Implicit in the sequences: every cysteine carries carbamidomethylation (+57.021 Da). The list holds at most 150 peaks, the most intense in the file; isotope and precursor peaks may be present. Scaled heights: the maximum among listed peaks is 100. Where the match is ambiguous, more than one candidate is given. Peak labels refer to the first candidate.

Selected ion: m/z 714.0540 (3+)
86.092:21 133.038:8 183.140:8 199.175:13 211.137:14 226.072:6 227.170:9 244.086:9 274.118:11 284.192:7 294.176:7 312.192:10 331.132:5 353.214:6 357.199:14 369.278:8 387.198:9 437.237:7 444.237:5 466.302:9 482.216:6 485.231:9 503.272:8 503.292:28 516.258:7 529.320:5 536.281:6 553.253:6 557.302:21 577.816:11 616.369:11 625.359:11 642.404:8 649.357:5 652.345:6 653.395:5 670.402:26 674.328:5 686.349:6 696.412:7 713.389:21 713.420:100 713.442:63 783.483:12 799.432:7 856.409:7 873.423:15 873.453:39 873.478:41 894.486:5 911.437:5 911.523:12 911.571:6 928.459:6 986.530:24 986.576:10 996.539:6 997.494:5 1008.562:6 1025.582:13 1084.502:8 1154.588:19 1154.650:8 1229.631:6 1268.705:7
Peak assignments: [(503.292, "y(4)"), (616.369, "y(5)"), (873.453, "y(7)"), (437.237, "y(7)^2+"), (986.530, "y(8)"), (1229.631, "y(10)"), (227.170, "b(2)"), (284.192, "b(3)"), (557.302, "b(5)"), (670.402, "b(6)"), (783.483, "b(7)"), (911.523, "b(8)"), (1025.582, "b(9)"), (696.412, "y(6)-NH3"), (1008.562, "b(9)-NH3"), (312.192, "int. PIT"), (485.231, "int. LQNE")]
ID: ILGLCLLQNELCPITLNR
Match confidence: confident
Other candidates: -
Modifications: only the fixed ones | Molecular formula: C93H162N26O27S2 | Calculated mass: 2139.1544 Da | Error: -6.7 ppm | Matched intensity: 30% | Cleavages seen: 11 of 17 | Source protein: E3 ubiquitin-protein ligase UBR5 (UBR5, O95071) | Residues: 2535-2552 | Protein's organism: Homo sapiens | Measured neutral mass: 2139.140 Da | Stretches of unproven order: L4-C5, C12-P13, T15-R18

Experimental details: The sample is from Homo sapiens. Experimental condition: strain: 201B7 induced pluripotent stem cell line (passage 32); material: cell lysate tryptic digest. Proteolysis was carried out with trypsin. Note that the instrument was TripleTOF 5600.